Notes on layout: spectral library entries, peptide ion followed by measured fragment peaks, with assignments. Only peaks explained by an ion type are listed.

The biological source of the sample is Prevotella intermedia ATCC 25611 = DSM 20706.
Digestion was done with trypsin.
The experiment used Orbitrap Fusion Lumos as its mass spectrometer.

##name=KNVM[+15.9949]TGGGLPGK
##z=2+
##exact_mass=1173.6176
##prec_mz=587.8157
peak_mz                 Relative intensity %    annotation
=======================================================================
84.080                  20                      imm(K-NH3)
86.096                  10                      imm(L/I)
101.107                 5                       a1+
129.102                 61                      y1-H2O+
130.086                 8                       y1-NH3+
147.112                 23                      y1+
186.123                 6                       y2-H2O+
204.134                 21                      y2+
226.118                 12                      b2-NH3+
243.145                 4                       b2+
283.176                 11                      y3-H2O+
301.187                 100                     y3+
324.204                 4                       b3-H2O+
342.211                 4                       b3+
414.272                 5                       y4+
555.816                 17                      prec-CH4SO++
556.318                 18                      prec-CH4SO++ isotope
578.808                 4                       prec-H2O++
579.310                 10                      prec-NH3++
585.335                 5                       y7+
686.384                 8                       y8+
761.362                 9                       b8+
769.420                 7                       y9-CH4SO+
810.449                 17                      b9-CH4SO+
833.414                 4                       y9+
846.451                 12                      a9+
856.433                 7                       b9-H2O+
868.490                 5                       y10-CH4SO+
874.445                 29                      b9+
932.490                 4                       y10+
982.532                 8                       y11-CH4SO+
1046.529                10                      y11+
END
Confidence: firm, 99%

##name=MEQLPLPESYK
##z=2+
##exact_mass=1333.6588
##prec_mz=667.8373
peak_mz                 Relative intensity %    annotation
=======================================================================
101.070                 25                      imm(Q)
104.052                 10                      imm(M)
129.102                 10                      y1-H2O+
130.085                 4                       y1-NH3+
136.075                 12                      imm(Y)
147.112                 8                       y1+
183.148                 4                       int LP-CO
211.144                 6                       int LP
214.154                 12                      int QL-CO
227.102                 8                       int PE
233.095                 20                      a2+
240.098                 6                       int EQ-H2O
242.149                 6                       int QL
258.108                 9                       int EQ
261.090                 26                      b2+
310.176                 6                       y2+
314.134                 8                       int PES
361.154                 3                       a3+
389.148                 63                      b3+
397.208                 11                      y3+
417.223                 3                       y7++
437.239                 4                       int PLPE
474.237                 3                       a4+
477.198                 5                       int PESY
502.232                 6                       b4+
528.788                 3                       y9-H2O++
605.294                 5                       y5-H2O+
623.303                 82                      y5+
687.334                 3                       int PLPESY
736.385                 9                       y6+
833.440                 100                     y7+
946.524                 14                      y8+
1057.557                7                       y9-NH3+
1074.581                5                       y9+
END
Confidence: firm, 99%